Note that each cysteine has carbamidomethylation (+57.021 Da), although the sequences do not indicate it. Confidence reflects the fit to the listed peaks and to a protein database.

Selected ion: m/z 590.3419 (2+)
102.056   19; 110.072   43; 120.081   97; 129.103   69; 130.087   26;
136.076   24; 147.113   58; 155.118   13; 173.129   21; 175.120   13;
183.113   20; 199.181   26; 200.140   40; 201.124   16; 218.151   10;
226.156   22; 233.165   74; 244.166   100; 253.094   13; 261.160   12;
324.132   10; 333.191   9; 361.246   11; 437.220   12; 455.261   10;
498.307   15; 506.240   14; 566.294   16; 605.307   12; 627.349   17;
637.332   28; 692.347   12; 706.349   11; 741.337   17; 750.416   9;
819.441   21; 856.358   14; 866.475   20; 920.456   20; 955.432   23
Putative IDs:
1) LSLHDAISVPK	very strong, 99%
Formula: C53H90N14O16 | Calculated monoisotopic mass: 1178.6659 Da | Precursor mass error: +2.8 ppm | Bond coverage: 7 of 10 | Protein match: Glutathione hydrolase proenzyme (ggt, A0A0B7GPJ9) | Protein positions: 509-519 | Measured neutral mass: 1178.669 Da | Order taken from the database: L1-S2, H4-D5, S8-V9
Interpreted peaks: 110.072 is imm(H), 129.103 is y1-H2O, 130.087 is y1-NH3, 147.113 is y1, 173.129 is a2, 183.113 is b2-H2O, 201.124 is b2, 226.156 is y2-H2O, 244.166 is y2, 324.132 is int. HDA, 566.294 is b5, 637.332 is b6, 750.416 is b7, 819.441 is b8-H2O, 866.475 is y8

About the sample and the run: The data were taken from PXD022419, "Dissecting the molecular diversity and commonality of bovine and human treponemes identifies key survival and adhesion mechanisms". The sample: material: cell pellet. Digestion enzyme: trypsin. Acquisition was done on Q Exactive.